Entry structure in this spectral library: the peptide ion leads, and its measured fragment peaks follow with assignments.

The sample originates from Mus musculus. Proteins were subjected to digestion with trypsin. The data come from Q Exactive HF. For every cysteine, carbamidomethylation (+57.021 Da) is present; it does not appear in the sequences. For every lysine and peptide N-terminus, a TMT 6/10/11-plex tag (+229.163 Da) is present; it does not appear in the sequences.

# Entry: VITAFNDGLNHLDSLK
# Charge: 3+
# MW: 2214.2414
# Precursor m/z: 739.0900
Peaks
102.056	2.8;
110.072	100.0 "H immonium";
112.076	6.0;
119.082	3.0;
120.081	28.1 "F immonium";
136.076	5.3;
143.118	2.8 "int. GL-CO";
171.113	2.7 "int. GL";
173.150	4.4;
176.160	3.6;
186.153	2.9;
188.160	3.9;
190.061	2.6;
195.113	2.8;
200.140	2.4 "int. LN-CO";
207.088	6.8;
217.073	2.3;
218.057	7.4;
223.156	10.0 "int. HL-CO";
224.114	6.6 "int. NH-CO";
228.134	3.9 "int. LN";
229.167	3.3;
230.078	5.2 "int. ND";
230.170	71.7 "whole tag";
235.083	11.7;
240.135	2.4;
249.160	3.5;
251.150	8.5 "int. HL";
252.109	12.0 "int. NH";
262.119	3.9 "int. FN";
262.168	2.9;
268.166	3.2;
287.099	3.5 "int. NDG";
301.244	20.4 "a1";
304.694	3.9;
317.701	4.5;
329.239	41.9 "b1";
330.709	5.4;
343.718	2.6;
348.167	6.8;
360.119	3.6;
365.193	3.5 "int. LNH";
366.178	3.4 "int. HLD";
375.274	2.5;
376.276	51.5 "y1";
377.146	2.8 "int. FND";
386.242	4.9;
389.749	3.3;
399.252	4.6;
414.328	3.9 "a2";
432.276	2.9;
442.323	28.2 "b2";
460.224	14.1;
471.286	5.4 "y6^2";
489.360	15.4 "y2";
495.778	2.6;
499.346	4.4;
502.275	2.8;
505.319	7.8;
511.281	2.8;
525.360	5.4 "b3-H2O";
543.371	32.2 "b3";
547.293	2.5;
557.278	4.7;
570.382	3.1;
576.354	8.2;
576.394	48.0 "y3";
586.417	4.2 "a4";
591.324	3.0;
596.398	10.7 "b4-H2O";
614.408	45.5 "b4";
642.369	3.2;
670.362	9.4;
673.411	3.7 "y4-H2O";
683.873	3.5;
684.382	3.6;
689.440	5.9;
691.420	61.3 "y4";
701.405	2.4;
727.384	4.9;
729.962	3.5;
733.482	5.8 "a5";
745.357	2.4;
761.477	26.7 "b5";
804.504	38.3 "y5";
814.491	3.5;
841.426	16.7;
875.520	7.9 "b6";
901.524	3.8;
941.565	6.6 "y6";
954.511	3.6;
972.553	3.4;
990.548	22.2 "b7";
1030.545	3.2 "b8-NH3";
1047.569	28.9 "b8";
1055.605	3.3 "y7";
1068.553	7.0;
1132.659	5.5 "a9";
1160.653	7.0 "b9";
1274.695	11.8 "b10"
Confidence: secure, 99%

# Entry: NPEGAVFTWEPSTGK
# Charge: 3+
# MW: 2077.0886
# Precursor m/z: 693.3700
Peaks
102.055	3.8 "E immonium";
110.072	3.9;
115.087	2.6;
116.071	3.2;
120.081	51.2 "F immonium";
132.081	10.6;
136.076	3.5;
157.097	11.3 "int. PS-CO";
157.134	3.1;
158.093	5.4;
159.077	3.2 "int. TG";
159.092	84.6 "W immonium";
167.082	5.3 "int. PS-H2O";
170.060	7.4;
171.077	2.5;
173.150	4.9;
175.119	27.4;
176.160	4.6;
185.092	7.3 "int. PS";
186.153	2.7;
187.086	5.2;
188.160	3.9;
199.108	2.6 "int. PE-CO";
213.944	2.9;
216.103	3.5;
221.129	3.1 "int. FT-CO";
225.103	2.9;
227.103	2.8 "int. PE";
229.167	2.7;
230.170	62.5 "whole tag";
231.113	7.5 "int. FT-H2O";
249.124	4.8 "int. FT";
260.140	7.7 "int. TW-CO";
268.130	2.7;
271.177	4.5;
273.213	3.3;
284.124	4.0 "int. PEG";
288.135	7.2 "int. TW";
299.103	5.7;
314.169	6.0;
316.130	3.2 "int. WE";
316.218	12.7 "a1";
330.182	3.1;
341.708	3.7;
343.162	3.2 "int. PSTG";
344.213	62.3 "b1";
345.197	2.7;
349.688	4.9;
355.161	4.8 "int. PEGA";
359.240	32.7;
359.718	5.9 "y5^2";
376.276	23.4 "y1";
429.303	8.5;
432.295	2.9;
433.298	40.7 "y2";
441.267	2.7 "b2";
454.231	2.7 "int. PEGAV";
457.298	17.2;
459.285	3.6;
505.319	2.7;
516.335	2.8 "y3-H2O";
534.346	37.6 "y3";
542.315	3.9 "a3";
570.309	13.6 "b3";
570.381	8.5;
585.356	4.1;
603.369	4.0 "y4-H2O";
607.313	6.0;
621.378	40.6 "y4";
622.391	7.1;
627.329	34.1 "b4";
631.360	3.2;
670.373	23.0 "a5";
684.890	2.8;
685.409	22.5;
697.366	5.0;
698.368	100.0 "b5";
700.430	3.9;
701.395	31.0;
717.427	4.1;
718.431	98.0 "y5";
756.448	4.4;
769.442	14.4 "a6";
796.436	5.1;
797.436	69.2 "b6";
813.467	12.7;
816.422	6.9;
829.466	7.7 "y6-H2O";
847.474	7.1 "y6";
916.512	4.3 "a7";
929.508	4.2;
944.505	20.9 "b7";
1001.530	3.8;
1017.554	3.0 "a8";
1027.551	29.6 "b8-H2O";
1042.592	5.1;
1045.553	13.9 "b8";
1098.610	3.8;
1227.667	5.2;
1228.669	10.4
Confidence: secure, 99%

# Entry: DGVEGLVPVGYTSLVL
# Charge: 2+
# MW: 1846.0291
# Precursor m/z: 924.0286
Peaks
101.060	2.8;
101.072	1.6;
102.056	2.3 "E immonium";
110.072	2.6;
112.076	2.1;
119.071	1.3;
120.081	6.7;
124.087	8.8;
124.388	1.1;
136.076	17.3 "Y immonium";
140.772	1.4;
141.102	1.2;
143.118	1.1;
145.273	1.4;
149.024	6.1;
153.066	1.4;
157.134	1.4;
158.560	1.3;
164.619	1.5;
169.134	14.5;
171.077	1.6;
174.154	1.6;
175.119	6.0;
176.160	1.8;
181.061	1.3;
183.149	3.0;
185.165	1.6;
188.160	1.6;
193.098	6.3;
195.113	1.5;
197.129	9.5;
199.108	2.3;
201.124	1.8;
209.103	1.7;
215.568	2.4;
221.093	1.7;
221.129	1.9;
226.180	11.4;
227.103	1.8;
227.116	1.2;
229.188	1.1;
230.171	34.7 "whole tag";
247.111	2.5;
248.182	1.4;
249.076	12.0;
254.150	12.2 "int. PVG";
263.105	1.7;
267.086	1.7;
268.166	1.4;
279.158	1.2;
288.204	1.2;
288.862	1.4;
313.244	1.4;
342.202	1.6;
345.087	100.0;
345.197	2.5 "b1";
369.003	1.3;
376.277	16.7;
389.220	5.8;
390.833	1.4;
402.217	1.8 "b2";
411.188	2.2;
417.211	1.3 "int. PVGY";
420.029	1.1;
431.002	2.2;
447.346	1.4;
470.756	2.0;
473.294	2.4 "a3";
476.235	2.2;
489.361	1.7;
500.250	1.5;
501.286	5.4 "b3";
505.319	1.6;
566.152	1.5;
587.279	1.8;
589.114	1.6;
602.660	1.4;
630.331	5.8 "b4";
687.352	22.8 "b5";
732.411	2.0;
772.441	12.2 "a6";
799.437	1.3;
800.437	41.2 "b6";
871.510	5.7 "a7";
899.505	39.6 "b7";
900.434	1.1;
1059.403	1.4;
1095.623	2.4 "b9";
1152.645	2.7 "b10";
1264.112	1.6;
1689.759	1.6;
1826.199	1.4
Confidence: secure, 99%

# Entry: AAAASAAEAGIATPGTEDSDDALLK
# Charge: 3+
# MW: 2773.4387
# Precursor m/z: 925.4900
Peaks
102.056	17.8 "E immonium";
110.072	9.4;
120.081	3.7;
136.076	4.4;
143.082	5.1 "int. AA";
143.118	10.2 "int. GI-CO";
155.082	15.2 "int. PG";
159.077	3.3 "int. AS";
171.113	9.5 "int. GI";
173.092	16.6 "int. AT";
173.150	3.7;
175.119	8.2;
176.160	3.2;
181.097	6.9;
183.076	8.4 "int. AE-H2O";
183.149	3.2;
188.160	5.7;
201.087	29.6 "int. AE";
209.093	3.5;
212.103	6.8;
224.140	3.5;
230.171	63.1 "whole tag";
231.098	3.3 "int. TE";
238.119	8.1 "int. TPG-H2O";
242.150	6.6 "int. AGI";
256.129	10.6 "int. TPG";
258.109	6.2 "int. EAG";
272.125	9.3 "int. AAE";
273.212	4.7 "a1";
292.174	12.1;
301.179	4.4;
301.208	12.3 "b1";
325.188	3.3;
327.692	49.7;
329.146	3.6 "int. AEAG";
336.698	39.5;
339.166	4.5;
341.146	3.4;
357.177	3.7 "int. TPGT";
367.162	7.2;
372.217	76.6;
372.245	18.3 "b2";
375.272	3.9;
376.276	78.5 "y1";
385.172	10.3 "int. PGTE";
415.288	3.7 "a3";
427.733	4.1;
436.738	46.8;
443.282	32.6 "b3";
472.257	23.4;
482.190	4.4;
488.357	3.2;
489.361	57.2 "y2";
500.199	13.3 "int. PGTED";
500.768	14.0;
514.320	44.0 "b4";
569.224	3.8;
573.358	3.2 "a5";
583.341	29.7 "b5-H2O";
587.236	3.5 "int. PGTEDS";
601.352	57.6 "b5";
602.444	26.9 "y3";
644.395	8.8 "a6";
654.378	28.3 "b6-H2O";
665.397	4.0;
671.390	5.4;
672.389	92.0 "b6";
673.483	46.4 "y4";
684.250	4.3;
702.262	7.1;
715.431	3.6 "a7";
725.413	3.5 "b7-H2O";
743.427	76.9 "b7";
745.376	6.8;
788.510	22.3 "y5";
799.274	4.6;
817.285	6.9;
844.474	8.5 "a8";
870.315	3.3;
871.468	3.8;
872.469	61.6 "b8";
888.325	3.3;
903.537	11.3 "y6";
903.842	3.4;
943.507	37.5 "b9";
982.520	5.8 "b10-H2O";
983.394	3.8;
990.568	26.5 "y7";
999.527	4.8;
1000.528	100.0 "b10";
1001.412	4.4;
1085.620	5.9 "a11";
1105.596	13.0 "y8";
1113.610	12.8 "b11";
1184.654	8.0 "b12";
1234.640	7.2 "y9";
1335.687	3.7 "y10";
1392.708	7.3 "y11";
1471.750	4.9 "y12-H2O";
1489.761	24.4 "y12"
Confidence: secure, 99%

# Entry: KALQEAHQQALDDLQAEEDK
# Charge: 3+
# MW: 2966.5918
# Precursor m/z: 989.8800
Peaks
101.072	7.0 "Q immonium";
110.072	77.8 "H immonium";
155.093	9.2;
155.126	3.4;
157.134	4.3;
159.133	3.7;
173.150	5.3;
175.157	4.6;
176.160	6.0;
181.109	3.5 "int. AH-CO";
188.160	5.1;
209.104	10.6 "int. AH";
230.170	87.8 "whole tag";
240.098	7.5;
249.099	5.1;
257.125	7.7 "int. QQ";
266.125	13.7 "int. HQ";
311.135	12.6;
313.244	3.7;
328.162	4.3 "int. QQA";
329.737	4.2 "b2^2";
337.162	5.2 "int. AHQ";
344.145	7.1 "int. LDD";
375.273	4.0;
376.172	5.7;
376.276	100.0 "y1";
386.280	6.4 "b3^2";
394.184	4.2 "int. HQQ";
415.181	3.8 "int. ALDD";
436.311	6.1;
450.308	18.7 "b4^2";
465.220	7.1 "int. AHQQ";
491.303	28.8 "y2";
500.832	16.5;
514.328	7.5;
514.830	70.7 "b5^2";
536.351	12.3;
549.846	7.6;
550.348	80.8 "b6^2";
559.435	6.4 "a1";
587.429	28.6 "b1";
596.882	5.1;
602.334	3.8 "y3-H2O";
604.381	5.2;
604.880	61.5;
618.379	8.2;
618.878	66.7 "b7^2";
620.346	28.6 "y3";
626.890	3.5;
627.391	40.6;
630.471	5.7 "a2";
658.467	19.3 "b2";
668.910	14.7;
673.903	4.0 "b8-H2O^2";
674.906	4.2;
682.408	6.1;
682.907	68.9 "b8^2";
691.421	21.4;
724.427	5.6;
731.378	5.4 "y4-H2O";
732.939	11.9;
737.930	5.1 "b9-H2O^2";
738.426	11.2 "b9-NH3^2";
743.554	7.2 "a3";
746.937	58.7 "b9^2";
749.390	28.5 "y4";
759.946	6.1;
768.458	4.1;
771.552	20.7 "b3";
773.945	4.3 "b10-NH3^2";
782.455	25.3 "b10^2";
788.577	4.2;
820.426	49.7 "y5";
838.999	5.9 "b11^2";
871.615	5.4 "a4";
888.000	4.6 "b12-NH3^2";
896.512	10.9 "b12^2";
899.610	29.3 "b4";
930.473	8.6 "y6-H2O";
931.461	16.3 "y6-NH3";
945.502	7.7 "b13-NH3^2";
948.485	19.4 "y6";
954.025	25.2 "b13^2";
1000.658	17.5 "a5";
1027.652	6.4;
1028.652	61.6 "b5";
1061.569	27.6 "y7";
1071.694	12.6 "a6";
1098.685	6.5;
1099.689	60.0 "b6";
1176.595	17.9 "y8";
1208.763	9.5;
1236.748	15.6 "b7";
1291.622	16.3 "y9";
1364.806	3.7 "b8";
1404.708	10.8 "y10";
1406.744	4.3;
1475.744	10.5 "y11";
1586.774	5.5 "y12-NH3";
1714.844	4.2 "y13-NH3"
Confidence: probable, 90%